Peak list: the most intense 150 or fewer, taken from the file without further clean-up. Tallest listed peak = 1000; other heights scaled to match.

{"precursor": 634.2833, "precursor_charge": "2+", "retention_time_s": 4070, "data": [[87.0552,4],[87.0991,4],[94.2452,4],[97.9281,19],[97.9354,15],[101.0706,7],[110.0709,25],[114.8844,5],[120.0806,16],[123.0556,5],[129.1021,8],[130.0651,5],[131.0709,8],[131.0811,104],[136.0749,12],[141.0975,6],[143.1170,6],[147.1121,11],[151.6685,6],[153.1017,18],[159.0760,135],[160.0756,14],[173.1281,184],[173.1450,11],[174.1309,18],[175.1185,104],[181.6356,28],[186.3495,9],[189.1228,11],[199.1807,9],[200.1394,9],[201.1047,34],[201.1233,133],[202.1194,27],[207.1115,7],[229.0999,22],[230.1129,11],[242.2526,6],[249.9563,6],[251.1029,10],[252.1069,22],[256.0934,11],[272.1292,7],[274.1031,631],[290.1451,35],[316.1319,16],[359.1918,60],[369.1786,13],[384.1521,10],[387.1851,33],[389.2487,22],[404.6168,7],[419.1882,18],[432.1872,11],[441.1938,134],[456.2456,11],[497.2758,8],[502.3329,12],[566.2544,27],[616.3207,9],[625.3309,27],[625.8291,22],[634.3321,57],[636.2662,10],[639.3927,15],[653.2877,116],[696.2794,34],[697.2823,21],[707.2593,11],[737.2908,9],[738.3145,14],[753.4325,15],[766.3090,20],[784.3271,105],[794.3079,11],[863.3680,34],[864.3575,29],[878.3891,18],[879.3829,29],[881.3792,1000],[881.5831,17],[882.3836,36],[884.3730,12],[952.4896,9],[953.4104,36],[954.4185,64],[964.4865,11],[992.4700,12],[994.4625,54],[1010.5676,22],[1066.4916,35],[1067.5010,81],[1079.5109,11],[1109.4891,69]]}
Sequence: SADLPMSFEDR (prob. 0.99)
Theoretical neutral mass: 1266.5551 Da; Precursor error: -2.4 ppm; Cleavages seen: 9 of 10; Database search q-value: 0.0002; Order not shown by the fragments: S1-A2
Peak assignments: 881.3792 y7 | 274.1031 b3 | 159.0760 b2 | 441.1938 y7^2+ | 653.2877 y5 | 784.3271 y6 | 175.1185 y1 | 131.0811 a2 | 1109.4891 y9 | 359.1918 a4 | 994.4625 y8 | 882.3836 y7 iso1 | 290.1451 y2 | 201.1047 internal PM-CO | 863.3680 y7-H2O | 387.1851 b4 | 864.3575 y7-NH3 | 566.2544 y4 | 229.0999 internal PM | 419.1882 y3 | 120.0806 imm(F) | 316.1319 internal PMS | 369.1786 b4-H2O | 432.1872 y7-H2O^2+ | 256.0934 b3-H2O | 636.2662 y5-NH3 | 384.1521 y6-NH3^2+

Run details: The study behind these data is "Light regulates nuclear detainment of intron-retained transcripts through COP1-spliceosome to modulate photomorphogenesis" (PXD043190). The sample analysed here came from Arabidopsis thaliana. The proteins underwent trypsin digestion. MS instrument: Orbitrap Fusion | fragmentation: HCD.